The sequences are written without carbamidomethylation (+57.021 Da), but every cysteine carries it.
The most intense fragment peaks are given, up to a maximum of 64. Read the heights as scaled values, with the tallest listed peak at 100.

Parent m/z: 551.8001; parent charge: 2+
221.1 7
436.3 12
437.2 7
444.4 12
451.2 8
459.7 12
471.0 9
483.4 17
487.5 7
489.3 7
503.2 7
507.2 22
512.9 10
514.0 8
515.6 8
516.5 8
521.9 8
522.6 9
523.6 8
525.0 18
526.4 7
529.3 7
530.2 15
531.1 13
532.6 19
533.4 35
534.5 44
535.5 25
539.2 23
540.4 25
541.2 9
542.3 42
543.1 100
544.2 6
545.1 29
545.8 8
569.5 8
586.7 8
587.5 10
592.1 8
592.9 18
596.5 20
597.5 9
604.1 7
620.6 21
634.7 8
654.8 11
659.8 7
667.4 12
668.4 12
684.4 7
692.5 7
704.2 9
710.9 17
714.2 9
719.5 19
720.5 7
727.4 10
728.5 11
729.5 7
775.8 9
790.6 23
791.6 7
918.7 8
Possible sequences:
1) ALQAVLAECK [99%]
Modified residues: only the fixed ones
Mass error: +0.4 ppm
Share of listed intensity explained: 32%
Bond coverage: 7 of 9
Stretches of unproven order: E8-K10
What each peak is:
436.3 → y3
507.2 → y4
620.6 → y5
719.5 → y6
790.6 → y7
918.7 → y8
516.5 → y9^2
483.4 → b5
596.5 → b6
667.4 → b7
489.3 → y4-H2O
543.1 → parent-H2O^2
597.5 → b6 13C
720.5 → y6 13C
791.6 → y7 13C

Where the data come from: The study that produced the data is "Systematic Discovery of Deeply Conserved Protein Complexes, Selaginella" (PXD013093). The biological material was derived from Selaginella moellendorffii. Recorded for this sample: run type: fraction series; material: green tissue; extract: native protein extract, size exclusion chromatography; fraction: SEC fraction 30. The proteins were cleaved with trypsin. Acquisition instrument: Orbitrap Fusion Lumos. Expect fragment mass errors of up to 0.5 m/z.